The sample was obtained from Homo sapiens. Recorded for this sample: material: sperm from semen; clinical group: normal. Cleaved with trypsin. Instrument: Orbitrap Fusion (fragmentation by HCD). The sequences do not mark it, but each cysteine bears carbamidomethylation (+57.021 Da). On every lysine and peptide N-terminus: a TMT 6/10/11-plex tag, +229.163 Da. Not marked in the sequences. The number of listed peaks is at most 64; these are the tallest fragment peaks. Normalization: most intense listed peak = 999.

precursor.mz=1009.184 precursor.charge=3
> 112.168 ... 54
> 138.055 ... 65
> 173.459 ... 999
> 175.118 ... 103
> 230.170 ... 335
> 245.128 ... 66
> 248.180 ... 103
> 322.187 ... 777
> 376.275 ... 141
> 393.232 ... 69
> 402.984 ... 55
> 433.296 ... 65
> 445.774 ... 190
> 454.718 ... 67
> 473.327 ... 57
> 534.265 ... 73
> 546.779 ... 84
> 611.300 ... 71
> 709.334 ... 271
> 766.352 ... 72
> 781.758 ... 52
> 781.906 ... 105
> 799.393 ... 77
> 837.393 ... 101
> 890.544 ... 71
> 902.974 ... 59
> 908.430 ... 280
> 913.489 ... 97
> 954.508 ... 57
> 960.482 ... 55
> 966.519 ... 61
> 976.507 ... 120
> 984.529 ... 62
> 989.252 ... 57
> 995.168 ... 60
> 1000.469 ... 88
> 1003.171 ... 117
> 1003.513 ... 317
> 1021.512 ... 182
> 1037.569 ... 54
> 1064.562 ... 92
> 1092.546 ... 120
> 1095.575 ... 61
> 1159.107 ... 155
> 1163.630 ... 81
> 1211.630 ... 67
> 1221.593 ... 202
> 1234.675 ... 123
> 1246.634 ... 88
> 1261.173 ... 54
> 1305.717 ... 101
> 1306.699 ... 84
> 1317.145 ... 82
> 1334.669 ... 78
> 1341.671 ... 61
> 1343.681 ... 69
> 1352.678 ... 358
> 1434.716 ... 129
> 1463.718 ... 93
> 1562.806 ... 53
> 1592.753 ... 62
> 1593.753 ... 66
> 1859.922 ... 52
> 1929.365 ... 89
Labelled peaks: 175.118 = y1 +R; 322.187 = y2 +F; 534.265 = y4 +PN(+0.98); 1163.630 = y8; 1234.675 = y9 +A; 1305.717 = y10 +A; 1562.806 = y12 +EQ; 781.906 = y12++; 902.974 = y14++ +LE; 1159.107 = y20++; 1317.145 = y23++ +SND; 393.232 = b1 +Y; 709.334 = b4 +SND; 766.352 = b5 +G; 837.393 = b6 +A; 908.430 = b7 +A; 1021.512 = b8 +L; 1092.546 = b9 +A; 1221.593 = b10 +E; 1334.669 = b11 +L; 1463.718 = b12 +E; 1592.753 = b13 +E; 1246.634 = b20++; 1352.678 = b22++ +PN(+0.98); 1343.681 = b22-H2O++; 1003.171 = p-H2O+++; 1003.513 = p-NH3+++; 230.170 = whole tag; 1593.753 = b13 13C
Proposed sequence: YSNDGAALAELEEQAASANKPN(+0.98)FR
ID confidence: 95%
Calculated monoisotopic mass: 3024.5194 Da
Explained intensity: 56%
Protein's organism: Homo sapiens